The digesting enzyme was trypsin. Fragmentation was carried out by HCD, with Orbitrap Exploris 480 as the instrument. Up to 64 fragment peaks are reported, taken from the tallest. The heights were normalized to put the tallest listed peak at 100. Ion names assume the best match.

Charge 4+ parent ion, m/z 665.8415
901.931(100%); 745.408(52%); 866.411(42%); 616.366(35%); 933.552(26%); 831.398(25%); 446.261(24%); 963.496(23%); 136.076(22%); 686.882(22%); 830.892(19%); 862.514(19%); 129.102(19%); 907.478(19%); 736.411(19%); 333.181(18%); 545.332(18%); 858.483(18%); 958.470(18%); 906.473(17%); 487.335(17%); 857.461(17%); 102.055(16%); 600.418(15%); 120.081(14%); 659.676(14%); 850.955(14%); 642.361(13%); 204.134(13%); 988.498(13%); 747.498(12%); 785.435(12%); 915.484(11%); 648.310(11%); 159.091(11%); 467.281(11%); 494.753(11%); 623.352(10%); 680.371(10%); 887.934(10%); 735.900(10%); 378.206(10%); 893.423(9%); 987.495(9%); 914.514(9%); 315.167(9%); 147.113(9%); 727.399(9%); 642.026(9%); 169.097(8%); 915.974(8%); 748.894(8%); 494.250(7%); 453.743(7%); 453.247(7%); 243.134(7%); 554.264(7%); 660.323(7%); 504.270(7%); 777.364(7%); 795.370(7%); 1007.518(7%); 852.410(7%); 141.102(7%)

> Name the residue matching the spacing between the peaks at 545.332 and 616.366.
Observed 71.034, residue mass 71.037, matched to alanine (A).

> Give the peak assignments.
y1 (147.113) | y2 (204.134) | y4 (446.261) | y5 (545.332) | y6 (616.366) | y7 (745.408) | y15^2 (735.900) | y16^2 (785.435) | y17^2 (850.955) | y18^2 (915.484) | b2^2 (129.102) | b8 (831.398) | b15^2 (795.370) | b16^2 (830.892) | b16^3 (554.264) | b17^2 (866.411) | b18^2 (901.931) | b19^2 (958.470) | y3-H2O (315.167) | y7-H2O (727.399) | y18-H2O^2 (906.473) | b18-NH3^2 (893.423) | int. IE (243.134) | imm. E (102.055)

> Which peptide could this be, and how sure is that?
KKAEGEGMEMVGRGEAAAIEAVLEGK
Probability correct: 0.99
Also possible: none found
Further peaks fit a co-eluting peptide: APLNQVGPEGVADFLAIRK, 3+, precursor 665.71. Ions: b2 (169.097) | y4 (487.335) | y5 (600.418) | b6 (623.352) | b7 (680.371) | y7 (862.514) | y8 (933.552) | b10 (963.496)